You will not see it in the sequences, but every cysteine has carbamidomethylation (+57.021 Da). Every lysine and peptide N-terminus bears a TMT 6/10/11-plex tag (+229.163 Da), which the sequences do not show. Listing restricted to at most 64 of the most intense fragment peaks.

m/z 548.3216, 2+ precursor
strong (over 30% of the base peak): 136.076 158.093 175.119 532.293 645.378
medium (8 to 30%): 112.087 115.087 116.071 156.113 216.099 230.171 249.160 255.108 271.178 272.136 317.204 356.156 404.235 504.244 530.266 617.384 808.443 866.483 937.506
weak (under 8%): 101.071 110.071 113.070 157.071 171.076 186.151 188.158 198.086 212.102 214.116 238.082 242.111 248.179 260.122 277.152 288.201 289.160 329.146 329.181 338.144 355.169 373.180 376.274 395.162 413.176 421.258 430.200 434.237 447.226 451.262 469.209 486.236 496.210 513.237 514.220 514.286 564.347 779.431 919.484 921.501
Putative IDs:
#1 SSQLYLR [0.95]
Formula: C46[13C]4H83N12[15N]O14 | Monoisotopic mass: 1094.6287 Da | Bonds covered: 6 of 6 | Source protein: Serine/threonine-protein kinase 35 (STK35, Q8TDR2) | Protein's organism: Homo sapiens | Order not fixed by the main ion series: none
Identified fragments:
101.071	imm Q
112.087	imm R-NH3
136.076	imm Y
158.093	y1-NH3
175.119	y1
198.086	int. SQ-H2O
216.099	int. SQ
230.171	intact tag
271.178	y2-NH3
288.201	y2
317.204	b1
329.181	int. SQL
404.235	b2
434.237	y3-NH3
451.262	y3
514.286	b3-H2O
532.293	b3
564.347	y4
617.384	a4
645.378	b4
779.431	y6
808.443	b5

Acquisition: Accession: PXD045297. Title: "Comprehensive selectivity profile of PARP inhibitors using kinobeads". Derived from Homo sapiens. Conditions of this sample: material: lysate mix of HEK293, K-562, HepG2 cells and placenta; method: kinobeads pull-down, TMT labelled. The digestion used trypsin.